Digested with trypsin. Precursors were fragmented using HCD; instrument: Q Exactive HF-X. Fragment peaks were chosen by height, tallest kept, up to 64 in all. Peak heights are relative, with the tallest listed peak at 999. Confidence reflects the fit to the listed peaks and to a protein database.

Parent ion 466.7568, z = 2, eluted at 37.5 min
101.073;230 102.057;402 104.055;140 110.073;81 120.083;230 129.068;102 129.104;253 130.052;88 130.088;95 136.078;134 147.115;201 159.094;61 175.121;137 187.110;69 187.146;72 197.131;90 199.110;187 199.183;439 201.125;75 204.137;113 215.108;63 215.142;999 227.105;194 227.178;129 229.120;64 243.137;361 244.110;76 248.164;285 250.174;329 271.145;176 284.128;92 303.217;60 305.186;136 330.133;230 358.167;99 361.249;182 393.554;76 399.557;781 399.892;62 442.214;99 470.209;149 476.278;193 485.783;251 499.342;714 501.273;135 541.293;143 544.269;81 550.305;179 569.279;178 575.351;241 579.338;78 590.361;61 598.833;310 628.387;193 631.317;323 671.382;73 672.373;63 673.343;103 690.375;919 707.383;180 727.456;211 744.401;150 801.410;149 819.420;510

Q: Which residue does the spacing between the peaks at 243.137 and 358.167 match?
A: The distance between the peaks is 115.030, which fits the residue mass of aspartate (D), 115.027.

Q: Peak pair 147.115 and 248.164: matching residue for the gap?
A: For a gap of 101.049, the match is threonine (T), with residue mass 101.048.

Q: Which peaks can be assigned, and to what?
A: 215.142 = a2, 690.375 = y6, 819.420 = y7, 102.057 = Imm-E, 243.137 = b2, 248.164 = y2, 129.104 = y1-H2O, 575.351 = y5, 330.133 = DVD internal, 147.115 = y1, 476.278 = y4, 361.249 = y3, 801.410 = y7-H2O, 673.343 = y6-NH3, 358.167 = b3, 130.088 = y1-NH3

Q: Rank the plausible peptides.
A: LEDVDLTK, 0.99

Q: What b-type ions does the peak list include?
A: b2 and b3.

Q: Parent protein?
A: Amino acid permease (KII88_08615, A0AB35G1A6, Leuconostoc gelidum), residues 470 to 477 (not unique: other genes encoding it, 2).

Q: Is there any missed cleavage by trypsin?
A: Missed sites: 0.